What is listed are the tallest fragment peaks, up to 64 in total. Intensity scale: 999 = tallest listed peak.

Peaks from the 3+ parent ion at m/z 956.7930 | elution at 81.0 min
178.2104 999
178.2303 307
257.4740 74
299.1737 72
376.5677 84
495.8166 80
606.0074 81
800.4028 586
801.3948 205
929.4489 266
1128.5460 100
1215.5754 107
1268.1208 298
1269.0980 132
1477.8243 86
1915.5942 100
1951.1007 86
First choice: DAFPPLPEK(gg)AAC(cam)LESAQEPAGAWGNK (about even)
Fragment ions: 800.4028: y(8), 1268.1208: y(23)++, 929.4489: y(9), 1215.5754: y(12), 1128.5460: y(11)

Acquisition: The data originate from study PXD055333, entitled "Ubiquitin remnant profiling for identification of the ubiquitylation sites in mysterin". This sample is of Homo sapiens origin. Sample conditions: strain: HEK293T; material: cells; genotype: mysterin ATPase mutant (K2426A/K2775A) overexpression; extract: K-ε-GG ubiquitin remnant peptide enrichment. Cleavage enzyme: trypsin. Fragmentation: HCD; instrument: Orbitrap Fusion Lumos.